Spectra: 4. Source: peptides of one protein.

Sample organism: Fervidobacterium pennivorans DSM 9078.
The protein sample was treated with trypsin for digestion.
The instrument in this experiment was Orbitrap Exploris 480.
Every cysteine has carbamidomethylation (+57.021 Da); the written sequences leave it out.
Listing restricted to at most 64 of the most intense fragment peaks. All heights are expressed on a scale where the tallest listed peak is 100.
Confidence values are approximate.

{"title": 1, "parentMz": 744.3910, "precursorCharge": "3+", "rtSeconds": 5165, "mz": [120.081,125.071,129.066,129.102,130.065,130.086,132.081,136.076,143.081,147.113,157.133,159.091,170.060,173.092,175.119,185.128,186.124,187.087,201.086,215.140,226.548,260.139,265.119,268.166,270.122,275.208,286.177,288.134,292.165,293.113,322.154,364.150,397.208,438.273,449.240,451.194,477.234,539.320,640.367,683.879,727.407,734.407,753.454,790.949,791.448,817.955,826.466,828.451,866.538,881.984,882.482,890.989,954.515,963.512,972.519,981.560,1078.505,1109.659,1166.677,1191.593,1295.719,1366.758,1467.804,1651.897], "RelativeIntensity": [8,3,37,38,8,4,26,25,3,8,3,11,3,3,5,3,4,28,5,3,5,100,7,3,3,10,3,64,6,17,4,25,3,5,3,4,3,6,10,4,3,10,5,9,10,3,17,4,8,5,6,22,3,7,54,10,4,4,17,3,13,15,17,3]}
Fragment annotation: 147.113 = y1; 275.208 = y2; 438.273 = y3; 539.320 = y4; 640.367 = y5; 753.454 = y6; 866.538 = y7; 981.560 = y8; 1109.659 = y9; 1166.677 = y10; 1295.719 = y11; 1366.758 = y12; 683.879 = y12++; 1467.804 = y13; 734.407 = y13++; 790.949 = y14++; 826.466 = y15++; 890.989 = y16++; 972.519 = y17++; 288.134 = b2; 451.194 = b3; 129.102 = y1-H2O; 130.086 = y1-NH3; 817.955 = y15-NH3++; 881.984 = y16-H2O++; 882.482 = y16-NH3++; 963.512 = y17-H2O++; 270.122 = b2-H2O; 260.139 = a2; 157.133 = AL-CO internal; 173.092 = TA internal; 185.128 = AL internal; 186.124 = GK internal; 201.086 = EA internal; 215.140 = LT internal; 265.119 = TY internal; 268.166 = ALT-H2O internal; 286.177 = ALT internal; 292.165 = YK internal; 293.113 = YE internal; 364.150 = YEA internal; 477.234 = YEAL internal; 136.076 = imm Y; 159.091 = imm W; 791.448 = y14++ iso1
Call: TWYEALTAEGKDLLTTYKK, confident, 99%

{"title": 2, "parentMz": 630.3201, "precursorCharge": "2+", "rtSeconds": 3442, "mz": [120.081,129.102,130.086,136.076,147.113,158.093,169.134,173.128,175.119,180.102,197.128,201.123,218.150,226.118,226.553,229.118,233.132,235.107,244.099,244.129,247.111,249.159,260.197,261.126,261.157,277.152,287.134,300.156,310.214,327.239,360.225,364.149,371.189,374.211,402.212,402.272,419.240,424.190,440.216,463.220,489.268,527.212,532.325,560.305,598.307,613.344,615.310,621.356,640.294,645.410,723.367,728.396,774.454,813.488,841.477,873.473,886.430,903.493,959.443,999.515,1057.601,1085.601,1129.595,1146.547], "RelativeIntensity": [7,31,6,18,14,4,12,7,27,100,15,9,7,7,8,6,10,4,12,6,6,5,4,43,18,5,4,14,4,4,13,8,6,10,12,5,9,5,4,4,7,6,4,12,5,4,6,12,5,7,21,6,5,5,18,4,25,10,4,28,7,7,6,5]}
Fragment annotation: 147.113 = y1; 261.157 = y2; 360.225 = y3; 489.268 = y4; 560.305 = y5; 723.367 = y6; 886.430 = y7; 999.515 = y8; 1146.547 = y9; 261.126 = b2; 374.211 = b3; 129.102 = y1-H2O; 130.086 = y1-NH3; 244.129 = y2-NH3; 197.128 = b2-CH4SO; 310.214 = b3-CH4SO; 233.132 = a2; 300.156 = AEV internal; 364.149 = YAE internal; 424.190 = M(+15.99)LY internal; 440.216 = LYY internal; 463.220 = YAEV internal; 527.212 = YYAE internal; 136.076 = imm Y
Call: LM(+15.99)LYYAEVNK, confident, 99%

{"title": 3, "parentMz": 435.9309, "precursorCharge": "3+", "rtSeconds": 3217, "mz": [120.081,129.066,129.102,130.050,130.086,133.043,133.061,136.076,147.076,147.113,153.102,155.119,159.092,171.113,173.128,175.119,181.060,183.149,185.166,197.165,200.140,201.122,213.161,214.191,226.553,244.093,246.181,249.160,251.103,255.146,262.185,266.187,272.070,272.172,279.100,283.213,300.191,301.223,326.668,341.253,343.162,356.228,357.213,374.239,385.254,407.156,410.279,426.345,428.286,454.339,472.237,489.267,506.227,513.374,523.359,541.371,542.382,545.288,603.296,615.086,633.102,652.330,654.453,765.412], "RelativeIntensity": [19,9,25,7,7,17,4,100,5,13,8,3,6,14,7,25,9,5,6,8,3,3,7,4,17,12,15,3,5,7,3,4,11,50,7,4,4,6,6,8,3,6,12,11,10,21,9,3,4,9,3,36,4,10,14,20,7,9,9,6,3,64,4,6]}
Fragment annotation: 147.113 = y1; 246.181 = y2; 374.239 = y3; 489.267 = y4; 652.330 = y5; 326.668 = y5++; 765.412 = y6; 341.253 = b3; 454.339 = b4; 541.371 = b5; 654.453 = b6; 129.102 = y1-H2O; 130.086 = y1-NH3; 356.228 = y3-H2O; 357.213 = y3-NH3; 472.237 = y4-NH3; 523.359 = b5-H2O; 262.185 = b5-H2O++; 214.191 = a2; 426.345 = a4; 513.374 = a5; 173.128 = LS-CO internal; 185.166 = IV-CO internal; 201.122 = LS internal; 213.161 = IV internal; 244.093 = DQ internal; 300.191 = VLS internal; 343.162 = DQV internal; 407.156 = YDQ internal; 506.227 = YDQV internal; 136.076 = imm Y
Call: KIVLSIYDQVK, confident, 99%

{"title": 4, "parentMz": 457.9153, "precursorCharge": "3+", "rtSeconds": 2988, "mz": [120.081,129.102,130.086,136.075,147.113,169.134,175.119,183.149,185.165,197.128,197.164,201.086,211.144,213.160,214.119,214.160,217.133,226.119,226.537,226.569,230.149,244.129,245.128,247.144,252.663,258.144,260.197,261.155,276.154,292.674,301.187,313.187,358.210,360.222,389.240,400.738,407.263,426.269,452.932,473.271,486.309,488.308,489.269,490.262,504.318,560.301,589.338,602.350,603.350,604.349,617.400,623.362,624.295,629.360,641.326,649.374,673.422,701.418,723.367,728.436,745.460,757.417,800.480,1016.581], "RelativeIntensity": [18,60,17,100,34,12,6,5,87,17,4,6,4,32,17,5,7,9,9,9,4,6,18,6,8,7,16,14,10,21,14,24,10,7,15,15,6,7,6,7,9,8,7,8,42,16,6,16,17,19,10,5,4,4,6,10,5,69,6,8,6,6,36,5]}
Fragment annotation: 147.113 = y1; 261.155 = y2; 360.222 = y3; 489.269 = y4; 560.301 = y5; 723.367 = y6; 486.309 = b4; 649.374 = b5; 129.102 = y1-H2O; 130.086 = y1-NH3; 244.129 = y2-NH3; 136.075 = imm Y
Call: KLMLYYAEVNK, confident, 99%
Further peaks fit a co-eluting peptide: KTKDGVQLPFLK, charge 3, m/z 458.61; its peaks: 230.149 = b2; 260.197 = y2; 407.263 = y3; 473.271 = b4; 504.318 = y4; 617.400 = y5; 629.360 = b6; 745.460 = y6; 757.417 = b7; 1016.581 = y9

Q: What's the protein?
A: PpiC domain-containing protein (Ferpe_1476, H9UDF2).

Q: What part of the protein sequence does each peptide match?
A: KLMLYYAEVNK (116-126), LMLYYAEVNK (117-126), TWYEALTAEGKDLLTTYKK (341-359), KIVLSIYDQVK (411-421).

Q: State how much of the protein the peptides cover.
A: The covered part amounts to 41 of 571 residues (7%).